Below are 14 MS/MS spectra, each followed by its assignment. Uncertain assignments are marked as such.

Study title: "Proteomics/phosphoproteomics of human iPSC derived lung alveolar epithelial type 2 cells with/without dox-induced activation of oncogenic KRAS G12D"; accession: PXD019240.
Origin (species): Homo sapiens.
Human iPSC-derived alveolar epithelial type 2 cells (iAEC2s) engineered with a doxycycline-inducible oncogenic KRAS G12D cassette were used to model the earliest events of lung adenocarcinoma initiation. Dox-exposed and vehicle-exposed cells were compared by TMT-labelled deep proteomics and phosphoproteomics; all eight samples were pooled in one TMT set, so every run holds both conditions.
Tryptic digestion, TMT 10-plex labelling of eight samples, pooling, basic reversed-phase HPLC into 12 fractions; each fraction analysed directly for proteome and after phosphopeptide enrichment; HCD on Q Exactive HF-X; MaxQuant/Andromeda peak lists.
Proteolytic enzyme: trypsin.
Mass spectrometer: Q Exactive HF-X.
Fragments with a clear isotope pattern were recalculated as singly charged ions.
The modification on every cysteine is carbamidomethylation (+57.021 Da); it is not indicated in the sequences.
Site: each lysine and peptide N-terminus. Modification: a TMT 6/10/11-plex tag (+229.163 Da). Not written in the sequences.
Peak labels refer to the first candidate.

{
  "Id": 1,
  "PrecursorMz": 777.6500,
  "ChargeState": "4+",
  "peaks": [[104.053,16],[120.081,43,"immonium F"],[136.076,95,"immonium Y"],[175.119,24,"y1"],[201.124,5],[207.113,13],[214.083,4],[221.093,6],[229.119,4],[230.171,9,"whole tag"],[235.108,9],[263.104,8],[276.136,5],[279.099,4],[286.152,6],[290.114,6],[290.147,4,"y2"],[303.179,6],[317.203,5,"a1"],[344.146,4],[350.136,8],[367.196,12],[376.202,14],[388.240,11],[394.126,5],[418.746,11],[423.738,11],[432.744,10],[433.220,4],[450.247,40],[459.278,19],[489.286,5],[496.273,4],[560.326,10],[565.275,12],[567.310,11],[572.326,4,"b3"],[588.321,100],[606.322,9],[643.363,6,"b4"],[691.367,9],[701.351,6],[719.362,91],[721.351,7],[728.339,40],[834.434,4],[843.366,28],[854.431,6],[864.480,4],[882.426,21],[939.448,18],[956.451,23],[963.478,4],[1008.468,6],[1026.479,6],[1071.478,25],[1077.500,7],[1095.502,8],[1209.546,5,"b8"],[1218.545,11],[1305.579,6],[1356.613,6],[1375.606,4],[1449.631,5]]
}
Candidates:
1) DINAYNCEEPTEKLPFPIIDDR 60%

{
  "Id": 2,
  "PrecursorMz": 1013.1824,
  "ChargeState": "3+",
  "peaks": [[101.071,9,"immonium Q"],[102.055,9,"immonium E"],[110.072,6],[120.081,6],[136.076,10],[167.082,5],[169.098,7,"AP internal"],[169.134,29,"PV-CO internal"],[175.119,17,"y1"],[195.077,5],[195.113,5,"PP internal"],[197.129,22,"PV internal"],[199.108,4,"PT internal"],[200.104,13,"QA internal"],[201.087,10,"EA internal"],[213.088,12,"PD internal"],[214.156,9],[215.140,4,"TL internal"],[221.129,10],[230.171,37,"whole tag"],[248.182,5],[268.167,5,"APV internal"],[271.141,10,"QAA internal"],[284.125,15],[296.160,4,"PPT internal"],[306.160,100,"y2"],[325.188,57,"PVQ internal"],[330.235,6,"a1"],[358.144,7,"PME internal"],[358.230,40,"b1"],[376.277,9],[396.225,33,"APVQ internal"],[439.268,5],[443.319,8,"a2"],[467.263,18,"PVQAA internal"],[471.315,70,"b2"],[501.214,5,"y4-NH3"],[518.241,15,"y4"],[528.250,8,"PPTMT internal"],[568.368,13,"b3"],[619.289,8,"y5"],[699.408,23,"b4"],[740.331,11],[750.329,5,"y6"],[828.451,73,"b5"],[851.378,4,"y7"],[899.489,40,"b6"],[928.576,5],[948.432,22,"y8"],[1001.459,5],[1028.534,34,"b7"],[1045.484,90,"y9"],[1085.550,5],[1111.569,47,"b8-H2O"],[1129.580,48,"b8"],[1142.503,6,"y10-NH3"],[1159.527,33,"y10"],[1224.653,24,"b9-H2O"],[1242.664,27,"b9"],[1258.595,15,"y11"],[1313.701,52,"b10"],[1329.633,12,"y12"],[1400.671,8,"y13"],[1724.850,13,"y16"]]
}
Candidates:
1) QLPMEAETLAPVQAAVNPPTMTPDMR 99%
Protein match: WW domain-containing transcription regulator protein 1 (WWTR1, Q9GZV5)
Residues: 264-289

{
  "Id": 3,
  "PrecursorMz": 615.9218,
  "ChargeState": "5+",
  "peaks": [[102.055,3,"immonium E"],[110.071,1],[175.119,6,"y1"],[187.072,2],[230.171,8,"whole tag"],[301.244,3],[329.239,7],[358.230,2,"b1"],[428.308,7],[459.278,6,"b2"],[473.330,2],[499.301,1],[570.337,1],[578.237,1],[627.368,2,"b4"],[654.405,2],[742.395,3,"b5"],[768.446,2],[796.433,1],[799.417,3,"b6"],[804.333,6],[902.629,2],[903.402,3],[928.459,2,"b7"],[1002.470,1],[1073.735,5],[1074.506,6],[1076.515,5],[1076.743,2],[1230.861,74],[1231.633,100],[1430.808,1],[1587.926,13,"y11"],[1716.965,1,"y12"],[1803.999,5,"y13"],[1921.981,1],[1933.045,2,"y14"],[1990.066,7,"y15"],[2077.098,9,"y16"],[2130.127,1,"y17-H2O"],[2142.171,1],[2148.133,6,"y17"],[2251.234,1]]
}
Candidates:
1) QTPADGEASGESEPAKGSEEAKGR 99%
Protein match: Solute carrier family 12 member 2 (SLC12A2, P55011)
Residues: 115-138

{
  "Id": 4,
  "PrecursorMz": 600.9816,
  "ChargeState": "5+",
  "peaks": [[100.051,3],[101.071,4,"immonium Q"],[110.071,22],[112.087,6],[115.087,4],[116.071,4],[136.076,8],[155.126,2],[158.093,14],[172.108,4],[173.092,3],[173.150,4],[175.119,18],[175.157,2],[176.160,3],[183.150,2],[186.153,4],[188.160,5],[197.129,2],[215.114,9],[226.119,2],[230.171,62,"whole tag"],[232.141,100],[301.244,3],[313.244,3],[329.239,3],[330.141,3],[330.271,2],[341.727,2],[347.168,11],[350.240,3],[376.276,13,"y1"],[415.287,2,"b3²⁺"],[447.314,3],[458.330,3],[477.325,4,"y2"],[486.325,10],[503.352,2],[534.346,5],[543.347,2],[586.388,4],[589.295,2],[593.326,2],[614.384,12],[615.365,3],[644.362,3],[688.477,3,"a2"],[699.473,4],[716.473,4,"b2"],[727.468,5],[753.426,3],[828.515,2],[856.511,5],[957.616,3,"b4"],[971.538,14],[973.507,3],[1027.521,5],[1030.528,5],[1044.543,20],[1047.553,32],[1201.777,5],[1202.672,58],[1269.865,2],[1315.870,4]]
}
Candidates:
1) KEIQALKDTKPQVQTK 90%
Protein match: Periplakin (PPL, O60437)
Residues: 1274-1289

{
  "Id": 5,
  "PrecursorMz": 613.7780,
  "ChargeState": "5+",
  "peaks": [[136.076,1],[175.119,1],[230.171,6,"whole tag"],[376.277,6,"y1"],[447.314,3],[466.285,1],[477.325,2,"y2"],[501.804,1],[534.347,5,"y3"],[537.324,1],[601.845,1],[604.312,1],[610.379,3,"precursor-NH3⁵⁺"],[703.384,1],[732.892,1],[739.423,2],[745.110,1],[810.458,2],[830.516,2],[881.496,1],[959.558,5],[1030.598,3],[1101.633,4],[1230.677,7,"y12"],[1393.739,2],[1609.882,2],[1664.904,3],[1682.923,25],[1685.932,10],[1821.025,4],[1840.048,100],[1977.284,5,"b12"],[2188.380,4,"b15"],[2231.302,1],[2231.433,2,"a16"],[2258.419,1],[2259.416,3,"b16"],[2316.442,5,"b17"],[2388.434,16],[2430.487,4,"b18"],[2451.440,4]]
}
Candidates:
1) AGGPPKKGKPAAPGGAGNTGTK 90%
Protein match: Cytoskeleton-associated protein 5 (CKAP5, Q14008)
Residues: 551-572

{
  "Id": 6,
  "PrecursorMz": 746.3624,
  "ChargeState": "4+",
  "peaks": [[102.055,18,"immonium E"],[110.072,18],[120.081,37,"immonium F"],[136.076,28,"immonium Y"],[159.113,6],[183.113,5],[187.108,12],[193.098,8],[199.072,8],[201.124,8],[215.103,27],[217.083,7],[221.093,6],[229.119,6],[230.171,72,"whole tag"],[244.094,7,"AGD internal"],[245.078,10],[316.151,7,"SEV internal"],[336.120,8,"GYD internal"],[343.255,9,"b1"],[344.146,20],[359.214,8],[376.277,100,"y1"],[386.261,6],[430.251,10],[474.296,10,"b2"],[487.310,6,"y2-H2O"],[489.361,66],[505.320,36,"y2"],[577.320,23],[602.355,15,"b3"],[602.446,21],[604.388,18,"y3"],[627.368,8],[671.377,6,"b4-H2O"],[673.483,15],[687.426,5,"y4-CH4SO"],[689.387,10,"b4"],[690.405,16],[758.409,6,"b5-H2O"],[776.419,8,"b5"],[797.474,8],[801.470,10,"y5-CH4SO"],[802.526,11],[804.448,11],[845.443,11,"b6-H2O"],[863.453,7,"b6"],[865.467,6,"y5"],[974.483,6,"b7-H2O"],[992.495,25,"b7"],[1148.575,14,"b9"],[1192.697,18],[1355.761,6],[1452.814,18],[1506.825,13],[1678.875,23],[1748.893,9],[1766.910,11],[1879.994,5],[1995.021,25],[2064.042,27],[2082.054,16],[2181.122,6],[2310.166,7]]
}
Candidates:
1) IMQSSSEVGYDAMAGDFVNM[+15.9949]VEK 98%
Protein match: 60 kDa heat shock protein, mitochondrial (HSPD1, P10809)
Residues: 494-516

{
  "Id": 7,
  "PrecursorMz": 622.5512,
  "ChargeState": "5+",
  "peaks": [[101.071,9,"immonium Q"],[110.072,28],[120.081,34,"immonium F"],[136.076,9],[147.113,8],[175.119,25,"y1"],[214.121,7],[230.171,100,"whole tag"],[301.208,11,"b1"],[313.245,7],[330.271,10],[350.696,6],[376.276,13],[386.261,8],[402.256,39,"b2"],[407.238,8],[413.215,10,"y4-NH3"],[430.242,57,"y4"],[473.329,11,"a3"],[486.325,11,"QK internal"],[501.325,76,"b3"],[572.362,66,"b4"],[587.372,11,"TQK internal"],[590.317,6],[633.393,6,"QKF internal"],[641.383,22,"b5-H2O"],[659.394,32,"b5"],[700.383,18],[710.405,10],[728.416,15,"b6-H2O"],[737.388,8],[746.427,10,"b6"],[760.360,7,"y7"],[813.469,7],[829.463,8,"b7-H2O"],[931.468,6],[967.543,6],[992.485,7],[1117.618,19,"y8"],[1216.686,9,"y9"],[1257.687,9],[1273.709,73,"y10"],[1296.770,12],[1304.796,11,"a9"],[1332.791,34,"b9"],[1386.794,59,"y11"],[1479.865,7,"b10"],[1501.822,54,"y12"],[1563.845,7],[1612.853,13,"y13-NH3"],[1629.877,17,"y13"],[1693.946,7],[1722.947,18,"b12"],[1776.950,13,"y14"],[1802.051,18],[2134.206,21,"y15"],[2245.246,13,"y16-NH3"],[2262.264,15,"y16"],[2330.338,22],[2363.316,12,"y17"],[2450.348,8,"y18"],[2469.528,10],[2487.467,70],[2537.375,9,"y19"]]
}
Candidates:
1) ATVASSTQKFQDLGVKNSEPSAR 99%
Protein match: Septin-9 (SEPTIN9, Q9UHD8)
Residues: 54-76

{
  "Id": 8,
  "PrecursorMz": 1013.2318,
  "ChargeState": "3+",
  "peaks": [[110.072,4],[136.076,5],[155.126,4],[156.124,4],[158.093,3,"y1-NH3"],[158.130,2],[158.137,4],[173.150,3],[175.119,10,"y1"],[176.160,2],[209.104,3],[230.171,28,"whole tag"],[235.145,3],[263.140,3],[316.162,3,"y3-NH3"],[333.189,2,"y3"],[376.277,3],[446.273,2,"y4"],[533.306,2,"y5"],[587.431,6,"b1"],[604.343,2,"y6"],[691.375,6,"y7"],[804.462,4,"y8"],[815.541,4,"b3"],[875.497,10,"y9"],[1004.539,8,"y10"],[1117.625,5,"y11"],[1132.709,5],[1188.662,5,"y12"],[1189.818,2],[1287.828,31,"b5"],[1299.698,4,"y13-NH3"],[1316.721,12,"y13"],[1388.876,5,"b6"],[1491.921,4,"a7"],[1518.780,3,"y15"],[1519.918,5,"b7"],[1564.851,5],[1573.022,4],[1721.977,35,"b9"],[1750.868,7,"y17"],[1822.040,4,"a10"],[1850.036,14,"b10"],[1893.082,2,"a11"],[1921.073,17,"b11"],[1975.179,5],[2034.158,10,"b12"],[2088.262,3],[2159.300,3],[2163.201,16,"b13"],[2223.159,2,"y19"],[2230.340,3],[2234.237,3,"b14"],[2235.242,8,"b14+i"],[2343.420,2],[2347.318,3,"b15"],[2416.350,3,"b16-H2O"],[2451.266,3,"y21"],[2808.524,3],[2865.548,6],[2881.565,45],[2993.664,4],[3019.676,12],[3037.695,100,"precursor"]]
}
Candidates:
1) KVEKDTMSDQALEALSASLGTR 99%
Protein match: Calpastatin (CAST, P20810)
Residues: 280-301

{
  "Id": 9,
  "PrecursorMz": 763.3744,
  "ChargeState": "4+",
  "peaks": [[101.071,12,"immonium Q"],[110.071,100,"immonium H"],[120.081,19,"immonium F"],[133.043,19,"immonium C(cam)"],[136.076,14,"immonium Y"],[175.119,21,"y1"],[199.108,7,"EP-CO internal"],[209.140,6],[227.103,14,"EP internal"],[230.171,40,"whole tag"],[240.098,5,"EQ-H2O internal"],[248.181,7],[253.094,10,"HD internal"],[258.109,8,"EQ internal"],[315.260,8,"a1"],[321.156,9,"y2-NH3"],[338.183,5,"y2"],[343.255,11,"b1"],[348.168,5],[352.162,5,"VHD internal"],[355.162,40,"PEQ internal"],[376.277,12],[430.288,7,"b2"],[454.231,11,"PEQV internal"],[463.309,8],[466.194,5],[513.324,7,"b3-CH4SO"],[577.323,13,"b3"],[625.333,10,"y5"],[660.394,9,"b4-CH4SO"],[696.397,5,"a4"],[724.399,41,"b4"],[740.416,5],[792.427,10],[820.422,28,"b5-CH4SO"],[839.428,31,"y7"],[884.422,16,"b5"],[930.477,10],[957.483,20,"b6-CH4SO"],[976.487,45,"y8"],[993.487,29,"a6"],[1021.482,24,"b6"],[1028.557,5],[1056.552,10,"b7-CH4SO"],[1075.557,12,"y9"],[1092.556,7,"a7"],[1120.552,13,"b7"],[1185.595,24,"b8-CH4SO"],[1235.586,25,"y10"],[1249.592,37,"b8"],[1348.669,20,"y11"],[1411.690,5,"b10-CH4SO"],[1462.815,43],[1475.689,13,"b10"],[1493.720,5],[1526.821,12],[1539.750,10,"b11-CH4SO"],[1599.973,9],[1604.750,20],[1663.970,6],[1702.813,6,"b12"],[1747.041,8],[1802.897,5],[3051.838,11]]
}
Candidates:
1) ISM[+15.9949]FCHVEPEQVICVHDVSSIYR 99%
Protein match: CTP synthase 1 (CTPS1, P17812)
Residues: 230-252

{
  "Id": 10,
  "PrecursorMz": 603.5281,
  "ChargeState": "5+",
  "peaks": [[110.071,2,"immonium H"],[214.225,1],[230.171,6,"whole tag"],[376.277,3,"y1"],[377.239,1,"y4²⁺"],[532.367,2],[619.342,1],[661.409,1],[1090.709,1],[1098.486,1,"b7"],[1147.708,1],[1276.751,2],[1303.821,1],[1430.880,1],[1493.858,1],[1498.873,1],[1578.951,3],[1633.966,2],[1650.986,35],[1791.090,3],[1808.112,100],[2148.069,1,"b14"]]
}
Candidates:
1) QDNCVHDLQAHNKEIYTIK 60%

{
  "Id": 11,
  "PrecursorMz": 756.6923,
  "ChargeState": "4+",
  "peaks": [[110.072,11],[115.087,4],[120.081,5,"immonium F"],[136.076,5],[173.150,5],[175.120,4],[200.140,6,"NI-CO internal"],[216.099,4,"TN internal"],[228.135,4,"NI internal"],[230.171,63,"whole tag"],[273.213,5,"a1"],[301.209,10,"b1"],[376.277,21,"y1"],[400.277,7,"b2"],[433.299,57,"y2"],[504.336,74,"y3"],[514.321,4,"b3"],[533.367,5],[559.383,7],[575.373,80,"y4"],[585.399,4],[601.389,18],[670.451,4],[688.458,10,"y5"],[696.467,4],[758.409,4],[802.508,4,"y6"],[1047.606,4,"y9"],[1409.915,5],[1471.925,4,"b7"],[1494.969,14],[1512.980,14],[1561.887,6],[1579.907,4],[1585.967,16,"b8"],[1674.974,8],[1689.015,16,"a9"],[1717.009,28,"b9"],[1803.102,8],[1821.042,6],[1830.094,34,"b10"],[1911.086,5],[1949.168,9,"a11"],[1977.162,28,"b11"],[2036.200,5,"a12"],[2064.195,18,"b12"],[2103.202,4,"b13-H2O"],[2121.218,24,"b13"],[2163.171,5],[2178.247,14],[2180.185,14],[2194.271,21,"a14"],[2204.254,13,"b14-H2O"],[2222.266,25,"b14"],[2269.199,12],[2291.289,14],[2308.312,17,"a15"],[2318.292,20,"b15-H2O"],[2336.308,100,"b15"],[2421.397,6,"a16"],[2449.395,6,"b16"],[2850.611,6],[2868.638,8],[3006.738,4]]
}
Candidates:
1) AVNQDKKNMLFSGTNIAAGK 99%

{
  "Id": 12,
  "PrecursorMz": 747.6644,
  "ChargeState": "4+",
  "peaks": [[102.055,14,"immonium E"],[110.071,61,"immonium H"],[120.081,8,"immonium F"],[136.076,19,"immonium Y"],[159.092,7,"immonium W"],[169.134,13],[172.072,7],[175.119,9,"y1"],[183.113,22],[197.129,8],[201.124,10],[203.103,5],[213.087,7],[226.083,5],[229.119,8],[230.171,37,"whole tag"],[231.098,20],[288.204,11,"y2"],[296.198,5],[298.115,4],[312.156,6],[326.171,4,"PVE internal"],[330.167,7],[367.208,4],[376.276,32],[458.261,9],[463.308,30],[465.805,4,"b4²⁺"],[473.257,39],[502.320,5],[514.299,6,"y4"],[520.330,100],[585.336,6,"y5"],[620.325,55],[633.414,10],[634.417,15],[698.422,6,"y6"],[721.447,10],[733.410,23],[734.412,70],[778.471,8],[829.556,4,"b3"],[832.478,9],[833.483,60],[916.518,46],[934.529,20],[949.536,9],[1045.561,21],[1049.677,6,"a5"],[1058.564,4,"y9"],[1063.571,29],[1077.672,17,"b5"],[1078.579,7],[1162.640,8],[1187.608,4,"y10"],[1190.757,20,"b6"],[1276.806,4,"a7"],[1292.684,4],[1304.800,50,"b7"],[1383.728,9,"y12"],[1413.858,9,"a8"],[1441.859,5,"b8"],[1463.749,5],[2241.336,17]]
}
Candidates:
1) KIETFLNHYPVESSWIAPELR 99%
Protein match: ATP-dependent RNA helicase DHX30 (DHX30, Q7L2E3)
Residues: 357-377

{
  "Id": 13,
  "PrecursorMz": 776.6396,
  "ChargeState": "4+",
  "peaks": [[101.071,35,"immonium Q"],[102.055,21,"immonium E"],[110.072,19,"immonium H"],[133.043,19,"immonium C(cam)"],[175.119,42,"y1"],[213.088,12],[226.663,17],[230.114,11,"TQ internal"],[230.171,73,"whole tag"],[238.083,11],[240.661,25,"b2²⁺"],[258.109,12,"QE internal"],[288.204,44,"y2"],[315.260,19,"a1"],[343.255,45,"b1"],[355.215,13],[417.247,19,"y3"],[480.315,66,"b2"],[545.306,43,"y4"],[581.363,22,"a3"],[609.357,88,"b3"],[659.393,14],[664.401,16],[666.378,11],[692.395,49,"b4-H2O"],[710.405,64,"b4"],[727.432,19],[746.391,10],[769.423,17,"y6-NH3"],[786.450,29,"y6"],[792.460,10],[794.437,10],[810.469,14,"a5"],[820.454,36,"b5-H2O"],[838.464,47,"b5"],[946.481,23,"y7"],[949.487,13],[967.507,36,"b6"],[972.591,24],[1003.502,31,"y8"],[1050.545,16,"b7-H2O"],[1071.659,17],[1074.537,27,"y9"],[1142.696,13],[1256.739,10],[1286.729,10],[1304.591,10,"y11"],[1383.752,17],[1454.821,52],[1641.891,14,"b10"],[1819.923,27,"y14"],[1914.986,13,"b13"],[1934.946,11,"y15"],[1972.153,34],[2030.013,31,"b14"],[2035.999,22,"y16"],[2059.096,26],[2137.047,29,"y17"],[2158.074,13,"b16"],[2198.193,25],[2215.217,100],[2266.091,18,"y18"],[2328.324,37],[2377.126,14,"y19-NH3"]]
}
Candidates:
1) IHETQETTDKSADDAGCQLQELR 99%
Protein match: MORC family CW-type zinc finger protein 3 (MORC3, Q14149)
Residues: 678-700

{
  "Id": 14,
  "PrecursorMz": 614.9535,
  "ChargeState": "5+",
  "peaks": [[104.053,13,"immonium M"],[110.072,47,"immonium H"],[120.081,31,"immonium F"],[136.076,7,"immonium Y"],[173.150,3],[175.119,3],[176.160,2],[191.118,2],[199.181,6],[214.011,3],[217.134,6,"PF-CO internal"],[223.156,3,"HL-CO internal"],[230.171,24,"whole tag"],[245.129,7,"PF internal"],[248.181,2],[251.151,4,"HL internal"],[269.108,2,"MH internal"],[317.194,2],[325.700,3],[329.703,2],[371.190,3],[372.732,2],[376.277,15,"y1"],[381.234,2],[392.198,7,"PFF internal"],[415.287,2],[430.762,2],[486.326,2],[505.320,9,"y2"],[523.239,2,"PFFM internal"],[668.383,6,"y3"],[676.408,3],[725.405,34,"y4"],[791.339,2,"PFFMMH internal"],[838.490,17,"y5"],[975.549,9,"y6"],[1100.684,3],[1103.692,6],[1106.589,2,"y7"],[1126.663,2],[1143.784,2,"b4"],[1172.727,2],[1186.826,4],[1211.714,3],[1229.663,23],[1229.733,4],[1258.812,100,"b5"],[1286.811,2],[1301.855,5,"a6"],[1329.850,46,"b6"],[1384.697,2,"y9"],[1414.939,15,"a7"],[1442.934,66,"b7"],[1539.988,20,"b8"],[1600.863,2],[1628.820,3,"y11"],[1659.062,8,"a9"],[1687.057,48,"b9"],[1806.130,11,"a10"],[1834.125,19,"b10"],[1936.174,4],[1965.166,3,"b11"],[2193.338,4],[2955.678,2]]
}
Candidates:
1) KKAQDALPFFMMHLGYEK 99%
Protein match: Cytoskeleton-associated protein 5 (CKAP5, Q14008)
Residues: 1036-1053